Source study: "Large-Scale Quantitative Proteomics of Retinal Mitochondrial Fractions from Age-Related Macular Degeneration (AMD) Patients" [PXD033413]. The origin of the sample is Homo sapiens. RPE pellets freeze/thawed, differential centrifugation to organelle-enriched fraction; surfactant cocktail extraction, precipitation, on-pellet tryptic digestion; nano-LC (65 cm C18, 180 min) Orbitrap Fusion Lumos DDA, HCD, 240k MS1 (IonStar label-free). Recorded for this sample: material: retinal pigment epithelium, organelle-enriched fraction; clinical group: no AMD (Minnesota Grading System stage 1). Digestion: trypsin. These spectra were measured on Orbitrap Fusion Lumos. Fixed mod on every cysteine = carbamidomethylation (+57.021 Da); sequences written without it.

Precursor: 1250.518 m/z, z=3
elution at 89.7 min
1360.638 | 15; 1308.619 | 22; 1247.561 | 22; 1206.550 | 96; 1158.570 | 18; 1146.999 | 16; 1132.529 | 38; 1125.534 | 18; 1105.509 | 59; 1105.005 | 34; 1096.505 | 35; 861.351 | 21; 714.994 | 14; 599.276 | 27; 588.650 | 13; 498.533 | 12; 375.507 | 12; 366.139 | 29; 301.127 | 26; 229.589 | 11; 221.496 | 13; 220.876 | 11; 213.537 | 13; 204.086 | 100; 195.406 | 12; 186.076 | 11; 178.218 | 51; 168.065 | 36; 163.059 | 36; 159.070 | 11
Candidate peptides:
#1 YHYN[Glycan:HexNAc2Hex7]GTLLDGTLFDSSYSR | fairly high
Formula: C157H237N27O78
Share of listed intensity explained: 59%
Taxon: Homo sapiens
Precursor neutral mass: 3748.532 Da
Order not shown by the fragments: Y1-H2, Y3-L7, G10-D14, S15-R19
Matched peaks:
mz,ion
599.276,y5+
1132.529,y10+
1247.561,y11+
1360.638,y12+
301.127,b2+
168.065,HexNAc-2H2O
186.076,HexNAc-H2O
204.086,HexNAc
366.139,HexHexNAc
1105.005,Y0++
1206.550,Y1++
1105.509,Y0++ iso1